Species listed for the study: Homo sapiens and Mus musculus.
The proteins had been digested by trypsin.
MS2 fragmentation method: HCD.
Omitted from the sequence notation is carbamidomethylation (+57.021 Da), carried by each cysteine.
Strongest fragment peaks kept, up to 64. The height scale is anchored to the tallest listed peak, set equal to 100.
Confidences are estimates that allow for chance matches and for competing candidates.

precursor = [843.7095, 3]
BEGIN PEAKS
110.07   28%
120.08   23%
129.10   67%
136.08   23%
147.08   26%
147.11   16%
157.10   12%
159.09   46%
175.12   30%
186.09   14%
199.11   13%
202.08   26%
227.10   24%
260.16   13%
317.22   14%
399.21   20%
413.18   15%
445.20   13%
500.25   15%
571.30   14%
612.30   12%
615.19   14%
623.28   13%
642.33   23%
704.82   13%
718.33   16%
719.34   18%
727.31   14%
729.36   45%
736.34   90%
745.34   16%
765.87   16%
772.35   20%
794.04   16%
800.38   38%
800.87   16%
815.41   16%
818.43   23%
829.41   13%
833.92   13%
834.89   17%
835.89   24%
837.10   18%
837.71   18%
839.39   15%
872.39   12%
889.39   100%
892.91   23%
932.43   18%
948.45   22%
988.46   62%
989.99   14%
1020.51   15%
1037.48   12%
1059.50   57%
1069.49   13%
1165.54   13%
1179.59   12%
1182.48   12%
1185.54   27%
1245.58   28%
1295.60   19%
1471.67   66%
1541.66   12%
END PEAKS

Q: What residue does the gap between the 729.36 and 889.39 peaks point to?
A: Difference 160.03, in line with cysteine (C) with carbamidomethylation (residue mass 160.03).

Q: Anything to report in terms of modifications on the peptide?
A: No modifications to list.

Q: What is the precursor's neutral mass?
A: It comes to 2528.107 Da, via (m/z − 1.00728) × 3.

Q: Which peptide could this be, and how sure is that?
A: SNSDNNLNAGAPEWAVCSAATSHR
Chance of being right: 0.99

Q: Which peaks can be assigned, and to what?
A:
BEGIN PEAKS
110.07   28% [immonium H]
120.08   23% [?]
129.10   67% [?]
136.08   23% [?]
147.08   26% [?]
147.11   16% [?]
157.10   12% [?]
159.09   46% [immonium W]
175.12   30% [y1]
186.09   14% [int NA]
199.11   13% [int PE-CO]
202.08   26% [b2]
227.10   24% [int PE]
260.16   13% [?]
317.22   14% [?]
399.21   20% [y3]
413.18   15% [int PEW]
445.20   13% [y8++]
500.25   15% [y4]
571.30   14% [y5]
612.30   12% [?]
615.19   14% [b6-NH3]
623.28   13% [y11++]
642.33   23% [y6]
704.82   13% [?]
718.33   16% [?]
719.34   18% [?]
727.31   14% [b7-H2O]
729.36   45% [y7]
736.34   90% [y13++]
745.34   16% [?]
765.87   16% [?]
772.35   20% [?]
794.04   16% [?]
800.38   38% [y15++]
800.87   16% [?]
815.41   16% [?]
818.43   23% [?]
829.41   13% [?]
833.92   13% [?]
834.89   17% [?]
835.89   24% [y16++]
837.10   18% [?]
837.71   18% [p-H2O+++]
839.39   15% [?]
872.39   12% [?]
889.39   100% [y8]
892.91   23% [y17++]
932.43   18% [?]
948.45   22% [?]
988.46   62% [y9]
989.99   14% [?]
1020.51   15% [?]
1037.48   12% [?]
1059.50   57% [y10]
1069.49   13% [?]
1165.54   13% [?]
1179.59   12% [?]
1182.48   12% [?]
1185.54   27% [?]
1245.58   28% [y11]
1295.60   19% [?]
1471.67   66% [y13]
1541.66   12% [b15]
END PEAKS